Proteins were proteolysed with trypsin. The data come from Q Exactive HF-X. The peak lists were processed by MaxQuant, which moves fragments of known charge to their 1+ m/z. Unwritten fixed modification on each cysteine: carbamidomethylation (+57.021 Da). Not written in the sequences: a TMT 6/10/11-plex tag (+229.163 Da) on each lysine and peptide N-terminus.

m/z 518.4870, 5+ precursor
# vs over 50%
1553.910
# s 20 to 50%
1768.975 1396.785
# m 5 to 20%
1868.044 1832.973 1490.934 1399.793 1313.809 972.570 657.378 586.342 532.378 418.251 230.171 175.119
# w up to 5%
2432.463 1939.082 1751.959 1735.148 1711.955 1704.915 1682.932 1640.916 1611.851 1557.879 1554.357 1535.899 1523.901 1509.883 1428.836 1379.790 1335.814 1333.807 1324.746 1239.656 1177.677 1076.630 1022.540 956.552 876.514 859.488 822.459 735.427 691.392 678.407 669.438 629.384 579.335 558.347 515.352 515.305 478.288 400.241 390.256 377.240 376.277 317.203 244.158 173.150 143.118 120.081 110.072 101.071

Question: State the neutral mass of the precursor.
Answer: Computed: 2587.399 Da. Method: (m/z − 1.00728) × 5.

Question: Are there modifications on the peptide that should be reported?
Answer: Yes. To report: oxidation on M9.

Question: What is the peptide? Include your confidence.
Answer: STPAAVGAM[+15.9949]EDKSAEHKR
Conf.: 99%

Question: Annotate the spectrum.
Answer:
  1768.975 y12-CH4SO
  230.171 cleaved tag
  657.378 b5
  586.342 b4
  418.251 b2
  532.378 y2
  175.119 y1
  1832.973 y12
  1868.044 y13-CH4SO
  1313.809 y7
  1711.955 y11-CH4SO
  1640.916 y10-CH4SO
  1939.082 y14-CH4SO
  110.072 H immonium
  629.384 a5
  558.347 a4
  1428.836 y8
  1557.879 y9
  669.438 y3
  317.203 b1
  400.241 b2-H2O
  515.305 b3
  390.256 a2
  515.352 y2-NH3
  1704.915 y10
  956.552 y6

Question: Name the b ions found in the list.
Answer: b1, b2, b3, b4 and b5.

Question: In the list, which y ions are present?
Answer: y1, y2, y3, y6, y7, y8, y9, y10 and y12.

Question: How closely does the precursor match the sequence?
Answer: We calculate m/z 518.4872, so the error is -0.4 ppm.

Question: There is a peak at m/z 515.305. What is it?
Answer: You are looking at b3 at m/z 515.305, which corresponds to the first 3 residues (STP), charge 1+.